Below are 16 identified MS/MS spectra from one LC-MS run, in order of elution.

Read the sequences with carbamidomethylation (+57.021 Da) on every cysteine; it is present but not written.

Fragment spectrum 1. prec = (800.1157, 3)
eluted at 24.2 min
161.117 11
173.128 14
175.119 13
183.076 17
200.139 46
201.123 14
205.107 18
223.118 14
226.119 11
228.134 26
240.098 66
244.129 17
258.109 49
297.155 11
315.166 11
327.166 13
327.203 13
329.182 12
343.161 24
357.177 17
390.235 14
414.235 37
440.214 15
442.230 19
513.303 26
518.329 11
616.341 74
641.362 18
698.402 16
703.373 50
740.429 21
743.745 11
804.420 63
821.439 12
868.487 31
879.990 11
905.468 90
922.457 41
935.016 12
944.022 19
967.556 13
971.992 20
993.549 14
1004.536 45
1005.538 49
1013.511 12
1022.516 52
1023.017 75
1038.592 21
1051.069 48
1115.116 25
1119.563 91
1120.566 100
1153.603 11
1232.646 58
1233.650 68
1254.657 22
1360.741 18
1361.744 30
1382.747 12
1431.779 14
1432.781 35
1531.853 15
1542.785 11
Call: VAKDVQVQVAKIDVTTSPSLSGR
Confidence in the match: 99%
Calculated mass: 2397.3227 Da
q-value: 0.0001
Precursor neutral mass: 2397.325 Da
Assigned peaks:
mz,ion
175.119,y1
616.341,y6
703.373,y7
804.420,y8
905.468,y9
1004.536,y10
1119.563,y11
1232.646,y12
1360.741,y13
1431.779,y14
414.235,b4
513.303,b5
641.362,b6
740.429,b7
868.487,b8
967.556,b9
1038.592,b10
821.439,y16-NH3^2
315.166,internal-AKD
327.203,internal-VQV
343.161,internal-DVQ
442.230,internal-DVQV
1005.538,y10 13C
1120.566,y11 13C
1233.650,y12 13C
1361.744,y13 13C

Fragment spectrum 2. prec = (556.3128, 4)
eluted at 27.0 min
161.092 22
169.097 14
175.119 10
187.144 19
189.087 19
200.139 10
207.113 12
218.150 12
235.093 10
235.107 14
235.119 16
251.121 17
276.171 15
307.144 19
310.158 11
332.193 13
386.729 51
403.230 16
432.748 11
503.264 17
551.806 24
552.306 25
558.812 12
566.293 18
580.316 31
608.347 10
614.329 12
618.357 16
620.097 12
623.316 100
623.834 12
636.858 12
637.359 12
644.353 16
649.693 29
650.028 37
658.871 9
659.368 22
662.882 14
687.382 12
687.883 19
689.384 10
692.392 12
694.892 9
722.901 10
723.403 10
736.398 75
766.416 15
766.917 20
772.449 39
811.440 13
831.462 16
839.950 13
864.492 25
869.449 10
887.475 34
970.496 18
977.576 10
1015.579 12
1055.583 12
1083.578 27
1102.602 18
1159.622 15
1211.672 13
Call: FKNELERNITIKLGYANAK
Confidence in the match: 99%
Calculated mass: 2221.2219 Da
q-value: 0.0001
Precursor neutral mass: 2221.222 Da
Assigned peaks:
mz,ion
218.150,y2
332.193,y3
403.230,y4
566.293,y5
623.316,y6
736.398,y7
864.492,y8
432.748,y8^2
977.576,y9
649.693,y17^3
692.392,y18^3
276.171,b2
200.139,y2-H2O
614.329,b5-H2O
551.806,precursor-H2O^4
650.028,y17^3 13C

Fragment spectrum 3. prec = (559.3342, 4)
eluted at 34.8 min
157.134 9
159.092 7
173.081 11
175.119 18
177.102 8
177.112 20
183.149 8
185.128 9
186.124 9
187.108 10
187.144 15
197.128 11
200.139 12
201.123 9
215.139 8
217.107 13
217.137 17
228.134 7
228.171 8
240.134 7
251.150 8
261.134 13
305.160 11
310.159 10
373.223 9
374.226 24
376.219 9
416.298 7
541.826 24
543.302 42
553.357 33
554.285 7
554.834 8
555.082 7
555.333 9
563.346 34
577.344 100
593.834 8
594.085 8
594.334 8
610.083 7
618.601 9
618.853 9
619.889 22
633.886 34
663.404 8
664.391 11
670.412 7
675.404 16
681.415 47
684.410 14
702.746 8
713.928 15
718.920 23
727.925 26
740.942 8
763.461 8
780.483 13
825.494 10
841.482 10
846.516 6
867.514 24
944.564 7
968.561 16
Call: SRVNRLSVLGAITSVQHRLK
Confidence in the match: 90%
Calculated mass: 2233.3131 Da
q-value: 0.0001
Precursor neutral mass: 2233.308 Da
Assigned peaks:
mz,ion
416.298,y3
553.357,y4
681.415,y5
780.483,y6
867.514,y7
968.561,y8
541.826,b10^2
577.344,b11^2
633.886,b12^2
684.410,b13^2
727.925,b14^2
841.482,b16^2
200.139,y3-NH3^2
763.461,y6-NH3
675.404,b13-H2O^2
718.920,b14-H2O^2
554.834,precursor-H2O^4
555.082,precursor-NH3^4
157.134,internal-AI-CO
185.128,internal-AI
187.108,internal-SV
187.144,internal-IT-CO
197.128,internal-IT-H2O
201.123,internal-LS
215.139,internal-IT
228.134,internal-VQ
555.333,precursor-NH3^4 13C

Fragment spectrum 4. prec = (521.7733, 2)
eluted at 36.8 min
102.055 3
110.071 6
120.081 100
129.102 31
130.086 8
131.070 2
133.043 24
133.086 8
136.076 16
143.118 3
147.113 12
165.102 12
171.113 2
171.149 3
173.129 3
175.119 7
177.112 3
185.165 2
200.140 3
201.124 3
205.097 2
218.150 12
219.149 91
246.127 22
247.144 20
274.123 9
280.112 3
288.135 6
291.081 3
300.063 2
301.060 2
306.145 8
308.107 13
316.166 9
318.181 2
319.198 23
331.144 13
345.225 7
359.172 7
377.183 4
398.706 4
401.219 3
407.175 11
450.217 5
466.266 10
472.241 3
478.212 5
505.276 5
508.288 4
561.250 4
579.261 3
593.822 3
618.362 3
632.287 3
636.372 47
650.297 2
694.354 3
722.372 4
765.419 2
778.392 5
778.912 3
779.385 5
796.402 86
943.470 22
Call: VFCIGFTAK
Confidence in the match: 99%
Calculated mass: 1041.5317 Da
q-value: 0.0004
Precursor neutral mass: 1041.532 Da
Assigned peaks:
mz,ion
147.113,y1
218.150,y2
319.198,y3
466.266,y4
636.372,y6
796.402,y7
398.706,y7^2
943.470,y8
472.241,y8^2
247.144,b2
407.175,b3
129.102,y1-H2O
130.086,y1-NH3
200.140,y2-H2O
201.124,y2-NH3
505.276,y5-H2O
618.362,y6-H2O
778.392,y7-H2O
219.149,a2
143.118,internal-IG-CO
171.113,internal-IG
205.097,internal-GF
246.127,internal-CI-CO
274.123,internal-CI
280.112,internal-FC-CO
288.135,internal-GFT-H2O
306.145,internal-GFT
308.107,internal-FC
318.181,internal-IGF
331.144,internal-CIG
377.183,internal-GFTA
478.212,internal-FCIG
120.081,immonium F
133.043,immonium C(cam)

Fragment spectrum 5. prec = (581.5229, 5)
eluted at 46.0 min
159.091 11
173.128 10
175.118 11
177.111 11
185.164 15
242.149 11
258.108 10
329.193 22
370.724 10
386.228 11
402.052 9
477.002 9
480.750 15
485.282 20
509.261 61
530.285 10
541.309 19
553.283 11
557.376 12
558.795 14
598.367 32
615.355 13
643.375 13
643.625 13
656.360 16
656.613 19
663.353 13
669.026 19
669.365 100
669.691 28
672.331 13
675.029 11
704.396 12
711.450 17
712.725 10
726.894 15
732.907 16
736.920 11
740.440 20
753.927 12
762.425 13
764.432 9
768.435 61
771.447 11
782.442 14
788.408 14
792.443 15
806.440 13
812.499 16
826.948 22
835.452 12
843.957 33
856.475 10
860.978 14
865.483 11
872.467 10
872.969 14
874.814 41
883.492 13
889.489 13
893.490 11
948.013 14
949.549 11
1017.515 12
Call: VARVDQVIQELSLSKCQHTIIGVPGR
Confidence in the match: 99%
Calculated mass: 2902.5811 Da
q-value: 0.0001
Precursor neutral mass: 2902.578 Da
Assigned peaks:
mz,ion
175.118,y1
329.193,y3
485.282,y5
598.367,y6
711.450,y7
812.499,y8
949.549,y9
726.894,y13^2
826.948,y15^2
883.492,y16^2
948.013,y17^2
675.029,y18^3
712.725,y19^3
541.309,b5
669.365,b6
768.435,b7
740.440,a7

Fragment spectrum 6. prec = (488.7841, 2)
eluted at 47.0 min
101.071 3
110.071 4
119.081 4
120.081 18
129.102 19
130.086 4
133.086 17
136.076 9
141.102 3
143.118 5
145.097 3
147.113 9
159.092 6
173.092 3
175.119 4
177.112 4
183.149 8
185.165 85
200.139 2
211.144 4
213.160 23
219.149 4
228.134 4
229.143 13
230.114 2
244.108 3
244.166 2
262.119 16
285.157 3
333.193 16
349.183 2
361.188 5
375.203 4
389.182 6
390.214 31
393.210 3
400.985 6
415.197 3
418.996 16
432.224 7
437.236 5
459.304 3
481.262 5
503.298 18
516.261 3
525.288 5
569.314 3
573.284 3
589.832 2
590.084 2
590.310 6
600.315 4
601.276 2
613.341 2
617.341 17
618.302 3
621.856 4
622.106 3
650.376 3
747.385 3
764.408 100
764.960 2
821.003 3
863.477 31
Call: IVFNIGWK
Confidence in the match: 99%
Calculated mass: 975.5542 Da
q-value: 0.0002
Precursor neutral mass: 975.554 Da
Assigned peaks:
mz,ion
147.113,y1
333.193,y2
390.214,y3
503.298,y4
617.341,y5
764.408,y6
863.477,y7
213.160,b2
129.102,y1-H2O
130.086,y1-NH3
600.315,y5-NH3
747.385,y6-NH3
185.165,a2
200.139,internal-NI-CO
228.134,internal-NI
244.108,internal-GW
262.119,internal-FN
285.157,internal-NIG
361.188,internal-VFN
375.203,internal-FNI
432.224,internal-FNIG
120.081,immonium F
159.092,immonium W

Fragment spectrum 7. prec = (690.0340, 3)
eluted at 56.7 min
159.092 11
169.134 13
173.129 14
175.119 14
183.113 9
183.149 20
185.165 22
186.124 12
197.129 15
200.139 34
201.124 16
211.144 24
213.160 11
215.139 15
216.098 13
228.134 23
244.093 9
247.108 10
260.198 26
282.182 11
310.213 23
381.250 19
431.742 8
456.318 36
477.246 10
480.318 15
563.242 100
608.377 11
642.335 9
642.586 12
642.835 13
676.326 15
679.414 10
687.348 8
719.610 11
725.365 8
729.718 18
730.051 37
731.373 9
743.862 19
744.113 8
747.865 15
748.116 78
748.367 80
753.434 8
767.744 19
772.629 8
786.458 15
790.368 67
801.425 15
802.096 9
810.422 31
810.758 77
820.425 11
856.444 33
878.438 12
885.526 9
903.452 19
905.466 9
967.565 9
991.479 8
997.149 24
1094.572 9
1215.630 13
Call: LVPLVAVGAANCINIPCMR
Confidence in the match: 90%
Calculated mass: 2067.0791 Da
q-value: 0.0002
Precursor neutral mass: 2067.080 Da
Assigned peaks:
mz,ion
175.119,y1
563.242,y4
676.326,y5
790.368,y6
903.452,y7
213.160,b2
310.213,b3
185.165,a2
228.134,internal-AVG
381.250,internal-PLVA
480.318,internal-PLVAV

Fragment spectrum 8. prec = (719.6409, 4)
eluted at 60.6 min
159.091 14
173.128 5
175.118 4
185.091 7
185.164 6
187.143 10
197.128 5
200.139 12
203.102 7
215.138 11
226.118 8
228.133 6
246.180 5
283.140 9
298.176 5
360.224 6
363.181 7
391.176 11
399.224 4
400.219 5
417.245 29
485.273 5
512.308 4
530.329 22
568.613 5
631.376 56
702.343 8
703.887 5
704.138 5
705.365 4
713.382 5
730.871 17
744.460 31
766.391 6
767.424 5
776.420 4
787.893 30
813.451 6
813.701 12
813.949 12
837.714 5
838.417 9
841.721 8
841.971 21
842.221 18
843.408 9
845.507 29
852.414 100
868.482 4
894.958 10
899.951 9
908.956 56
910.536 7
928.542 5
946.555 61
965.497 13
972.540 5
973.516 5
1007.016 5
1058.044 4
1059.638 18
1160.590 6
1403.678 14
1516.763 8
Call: GDKPTTIVREFTDNELITTLTIGNVK
Confidence in the match: 99%
Calculated mass: 2874.5339 Da
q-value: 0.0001
Precursor neutral mass: 2874.534 Da
Assigned peaks:
mz,ion
246.180,y2
360.224,y3
417.245,y4
530.329,y5
631.376,y6
744.460,y7
845.507,y8
946.555,y9
1059.638,y10
713.382,b7
730.871,b13^2
787.893,b14^2
852.414,b15^2
568.613,b15^3
908.956,b16^2
965.497,b17^2
400.219,y4-NH3
928.542,y9-H2O
283.140,b3-H2O
843.408,b15-H2O^2
899.951,b16-H2O^2
1007.016,b18-H2O^2
185.091,internal-TT-H2O
187.143,internal-TI-CO
197.128,internal-TI-H2O
203.102,internal-TT
215.138,internal-TI
512.308,internal-PTTIV

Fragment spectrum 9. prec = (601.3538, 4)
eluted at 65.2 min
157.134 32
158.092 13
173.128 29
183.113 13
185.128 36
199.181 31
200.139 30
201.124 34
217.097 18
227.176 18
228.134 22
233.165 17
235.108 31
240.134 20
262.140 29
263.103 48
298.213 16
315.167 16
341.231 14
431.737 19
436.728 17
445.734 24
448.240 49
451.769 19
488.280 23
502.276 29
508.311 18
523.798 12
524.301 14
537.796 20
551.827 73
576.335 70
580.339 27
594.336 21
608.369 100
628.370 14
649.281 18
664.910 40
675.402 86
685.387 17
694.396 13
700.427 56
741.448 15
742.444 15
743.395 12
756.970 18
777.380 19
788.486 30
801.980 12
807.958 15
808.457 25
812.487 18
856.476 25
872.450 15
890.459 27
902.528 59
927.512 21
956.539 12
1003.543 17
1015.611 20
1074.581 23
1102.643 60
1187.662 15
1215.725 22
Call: FDEKEKLLAILSLNIVKSVDK
Confidence in the match: 99%
Calculated mass: 2401.3832 Da
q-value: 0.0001
Precursor neutral mass: 2401.386 Da
Assigned peaks:
mz,ion
262.140,y2
448.240,y4
576.335,y5
675.402,y6
788.486,y7
902.528,y8
451.769,y8^2
1015.611,y9
508.311,y9^2
1102.643,y10
551.827,y10^2
1215.725,y11
608.369,y11^2
664.910,y12^2
700.427,y13^2
756.970,y14^2
263.103,b2
649.281,b5
777.380,b6
890.459,b7
445.734,b7^2
1003.543,b8
502.276,b8^2
1074.581,b9
537.796,b9^2
1187.662,b10
594.336,b10^2
694.396,b12^2
807.958,b14^2
872.450,b7-H2O
436.728,b7-H2O^2
685.387,b12-H2O^2
235.108,a2
157.134,internal-LA-CO
173.128,internal-LS-CO
183.113,internal-LS-H2O
185.128,internal-LA
199.181,internal-LL-CO
200.139,internal-LN-CO
201.124,internal-LS
227.176,internal-LL
228.134,internal-LN
298.213,internal-LLA
315.167,internal-SLN
808.457,b14^2 13C

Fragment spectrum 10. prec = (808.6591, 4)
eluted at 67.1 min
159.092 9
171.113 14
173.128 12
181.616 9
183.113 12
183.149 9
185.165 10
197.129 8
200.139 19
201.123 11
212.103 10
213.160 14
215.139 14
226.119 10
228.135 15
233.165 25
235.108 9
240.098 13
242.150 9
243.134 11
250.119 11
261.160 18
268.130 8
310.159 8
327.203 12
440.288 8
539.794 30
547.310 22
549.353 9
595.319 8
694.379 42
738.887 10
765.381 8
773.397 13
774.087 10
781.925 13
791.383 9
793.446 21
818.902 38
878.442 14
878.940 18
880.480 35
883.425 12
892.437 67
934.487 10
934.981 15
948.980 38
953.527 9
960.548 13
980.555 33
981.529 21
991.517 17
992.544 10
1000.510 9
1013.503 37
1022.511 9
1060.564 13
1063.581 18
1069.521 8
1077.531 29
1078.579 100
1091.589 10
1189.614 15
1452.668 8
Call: FLANKCSIASRIDCFLEQPTSVFGETLK
Confidence in the match: 90%
Calculated mass: 3230.6104 Da
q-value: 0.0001
Precursor neutral mass: 3230.607 Da
Assigned peaks:
mz,ion
547.310,y5
694.379,y6
793.446,y7
880.480,y8
981.529,y9
1078.579,y10
539.794,y10^2
878.442,y15^2
261.160,b2
934.487,b8
738.887,b13^2
818.902,b14^2
892.437,b15^2
948.980,b16^2
1013.503,b17^2
1077.531,b18^2
1060.564,y10-H2O
1189.614,y11-NH3
883.425,b15-H2O^2
233.165,a2
173.128,internal-SI-CO
183.113,internal-SI-H2O
197.129,internal-TL-H2O
201.123,internal-SI
215.139,internal-TL
226.119,internal-QP
243.134,internal-LE
878.940,y15^2 13C

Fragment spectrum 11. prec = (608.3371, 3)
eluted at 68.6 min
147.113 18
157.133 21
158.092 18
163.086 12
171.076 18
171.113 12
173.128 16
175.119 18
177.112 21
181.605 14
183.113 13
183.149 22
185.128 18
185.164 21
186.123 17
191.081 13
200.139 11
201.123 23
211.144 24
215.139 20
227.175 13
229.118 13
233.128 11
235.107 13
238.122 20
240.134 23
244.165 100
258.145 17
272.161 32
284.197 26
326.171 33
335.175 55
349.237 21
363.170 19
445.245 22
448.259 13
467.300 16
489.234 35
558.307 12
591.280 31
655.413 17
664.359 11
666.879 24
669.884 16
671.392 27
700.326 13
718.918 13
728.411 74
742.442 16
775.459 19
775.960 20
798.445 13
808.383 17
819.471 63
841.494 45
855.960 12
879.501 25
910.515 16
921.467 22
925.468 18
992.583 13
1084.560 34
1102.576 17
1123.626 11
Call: LDYVLGLKIEDFLER
Confidence in the match: 90%
Calculated mass: 1821.9877 Da
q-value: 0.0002
Precursor neutral mass: 1821.989 Da
Assigned peaks:
mz,ion
175.119,y1
808.383,y6
921.467,y7
666.879,y11^2
229.118,b2
158.092,y1-NH3
201.123,a2

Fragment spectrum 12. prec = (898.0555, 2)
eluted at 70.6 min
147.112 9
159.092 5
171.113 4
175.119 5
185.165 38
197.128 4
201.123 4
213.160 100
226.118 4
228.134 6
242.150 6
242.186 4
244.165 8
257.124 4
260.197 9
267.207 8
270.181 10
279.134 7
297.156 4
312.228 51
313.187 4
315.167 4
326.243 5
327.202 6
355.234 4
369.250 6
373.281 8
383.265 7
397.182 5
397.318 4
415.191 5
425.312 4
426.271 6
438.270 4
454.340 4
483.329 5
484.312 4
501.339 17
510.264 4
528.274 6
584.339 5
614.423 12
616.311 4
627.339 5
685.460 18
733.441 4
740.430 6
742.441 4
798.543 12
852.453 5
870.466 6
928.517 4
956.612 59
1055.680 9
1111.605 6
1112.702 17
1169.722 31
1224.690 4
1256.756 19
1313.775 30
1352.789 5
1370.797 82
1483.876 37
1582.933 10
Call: VLVLGGSGGVGTLAIQILK
Confidence in the match: 99%
Calculated mass: 1794.0979 Da
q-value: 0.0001
Precursor neutral mass: 1794.096 Da
Assigned peaks:
mz,ion
147.112,y1
260.197,y2
373.281,y3
501.339,y4
614.423,y5
685.460,y6
798.543,y7
956.612,y9
1055.680,y10
1112.702,y11
1169.722,y12
1256.756,y13
1313.775,y14
1370.797,y15
1483.876,y16
742.441,y16^2
213.160,b2
312.228,b3
425.312,b4
740.430,b9
242.186,y2-H2O
483.329,y4-H2O
484.312,y4-NH3
1352.789,y15-H2O
733.441,y16-H2O^2
185.165,a2
397.318,a4
171.113,internal-LG
228.134,internal-LGG
242.150,internal-IQ
270.181,internal-VLG
313.187,internal-AIQ
315.167,internal-LGGS
326.243,internal-LVL
327.202,internal-VLGG
355.234,internal-IQI
383.265,internal-LVLG
426.271,internal-LAIQ

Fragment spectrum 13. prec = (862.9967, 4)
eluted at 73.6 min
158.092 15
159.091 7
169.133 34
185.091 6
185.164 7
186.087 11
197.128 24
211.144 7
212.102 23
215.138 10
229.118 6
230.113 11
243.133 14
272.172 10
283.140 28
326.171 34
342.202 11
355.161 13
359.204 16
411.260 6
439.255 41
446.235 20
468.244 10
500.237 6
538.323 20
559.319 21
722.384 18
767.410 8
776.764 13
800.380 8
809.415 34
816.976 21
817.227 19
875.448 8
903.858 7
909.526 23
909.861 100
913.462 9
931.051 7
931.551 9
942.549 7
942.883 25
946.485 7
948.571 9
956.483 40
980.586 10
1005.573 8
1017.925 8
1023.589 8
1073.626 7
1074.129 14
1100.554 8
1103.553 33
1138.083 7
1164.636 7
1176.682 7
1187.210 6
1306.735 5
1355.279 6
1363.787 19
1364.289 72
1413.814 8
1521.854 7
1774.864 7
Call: NAPVELVPEQLLWVKVLSKEVETKTLTVSAK
Confidence in the match: 90%
Calculated mass: 3447.9593 Da
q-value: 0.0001
Precursor neutral mass: 3447.958 Da
Assigned peaks:
mz,ion
948.571,y9
1176.682,y11
931.051,y17^2
980.586,y18^2
1073.626,y19^2
1363.787,y24^2
909.526,y24^3
942.549,y25^3
186.087,b2
283.140,b3
931.551,y9-NH3
1306.735,y23-NH3^2
1355.279,y24-NH3^2
158.092,a2
159.091,immonium W
1074.129,y19^2 13C

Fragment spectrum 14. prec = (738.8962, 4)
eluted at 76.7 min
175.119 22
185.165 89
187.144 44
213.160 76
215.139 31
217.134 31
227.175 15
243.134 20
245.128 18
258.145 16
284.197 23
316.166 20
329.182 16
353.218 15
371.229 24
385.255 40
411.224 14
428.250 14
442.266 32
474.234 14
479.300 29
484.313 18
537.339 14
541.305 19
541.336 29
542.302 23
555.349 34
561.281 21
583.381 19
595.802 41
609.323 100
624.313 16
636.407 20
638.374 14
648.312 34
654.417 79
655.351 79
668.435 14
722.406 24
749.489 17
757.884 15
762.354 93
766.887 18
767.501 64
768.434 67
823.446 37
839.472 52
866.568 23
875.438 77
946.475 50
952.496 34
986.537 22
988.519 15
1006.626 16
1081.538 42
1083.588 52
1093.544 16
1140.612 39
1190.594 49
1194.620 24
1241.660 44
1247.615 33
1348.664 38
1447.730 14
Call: TLENSIASIRENGFLILEETLPTYTK
Confidence in the match: 90%
Calculated mass: 2951.5492 Da
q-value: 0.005
Precursor neutral mass: 2951.556 Da
Assigned peaks:
mz,ion
411.224,y3
609.323,y5
722.406,y6
823.446,y7
952.496,y8
1081.538,y9
1194.620,y10
215.139,b2
766.887,b14^2
757.884,b14-H2O^2
187.144,a2

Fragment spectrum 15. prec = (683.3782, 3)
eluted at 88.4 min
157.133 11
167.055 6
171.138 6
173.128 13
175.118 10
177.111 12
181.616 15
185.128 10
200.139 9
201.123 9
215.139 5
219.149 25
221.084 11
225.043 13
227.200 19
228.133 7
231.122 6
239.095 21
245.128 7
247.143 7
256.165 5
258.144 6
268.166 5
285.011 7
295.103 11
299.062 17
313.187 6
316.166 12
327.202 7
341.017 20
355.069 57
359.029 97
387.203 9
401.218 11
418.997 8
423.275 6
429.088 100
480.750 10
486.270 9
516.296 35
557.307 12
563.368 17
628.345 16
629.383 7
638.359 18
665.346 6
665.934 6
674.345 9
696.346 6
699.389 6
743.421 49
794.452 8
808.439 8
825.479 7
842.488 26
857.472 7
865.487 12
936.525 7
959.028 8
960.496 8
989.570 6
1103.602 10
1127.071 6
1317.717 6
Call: FVPFAAVAAANFVNIPLMR
Confidence in the match: 90%
Calculated mass: 2047.1077 Da
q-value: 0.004
Precursor neutral mass: 2047.113 Da
Assigned peaks:
mz,ion
175.118,y1
516.296,y4
629.383,y5
743.421,y6
842.488,y7
1103.602,y9
247.143,b2
219.149,a2

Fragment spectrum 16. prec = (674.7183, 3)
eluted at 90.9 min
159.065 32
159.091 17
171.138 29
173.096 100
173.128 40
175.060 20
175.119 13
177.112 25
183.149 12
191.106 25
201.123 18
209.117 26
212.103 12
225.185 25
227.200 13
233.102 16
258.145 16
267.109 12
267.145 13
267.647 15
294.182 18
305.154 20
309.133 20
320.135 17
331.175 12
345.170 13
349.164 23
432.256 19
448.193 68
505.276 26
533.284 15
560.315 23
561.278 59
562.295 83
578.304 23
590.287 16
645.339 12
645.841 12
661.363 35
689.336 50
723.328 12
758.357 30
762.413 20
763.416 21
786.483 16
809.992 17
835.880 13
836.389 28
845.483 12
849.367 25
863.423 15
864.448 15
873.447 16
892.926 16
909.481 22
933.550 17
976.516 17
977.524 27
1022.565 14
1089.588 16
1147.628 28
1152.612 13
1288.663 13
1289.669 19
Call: FNSKGESILLFLIQTVGR
Confidence in the match: 90%
Calculated mass: 2021.1310 Da
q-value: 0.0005
Precursor neutral mass: 2021.133 Da
Assigned peaks:
mz,ion
175.119,y1
432.256,y4
560.315,y5
786.483,y7
933.550,y8
863.423,b8
976.516,b9
1089.588,b10

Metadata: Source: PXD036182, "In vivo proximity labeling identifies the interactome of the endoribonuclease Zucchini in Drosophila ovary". Taxonomy: Drosophila melanogaster. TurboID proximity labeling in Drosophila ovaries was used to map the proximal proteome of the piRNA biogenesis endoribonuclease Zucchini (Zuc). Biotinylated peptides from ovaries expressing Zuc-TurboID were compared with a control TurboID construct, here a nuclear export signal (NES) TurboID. Enzymatic digestion was performed using trypsin. Instrument: Orbitrap Eclipse; fragmentation: HCD.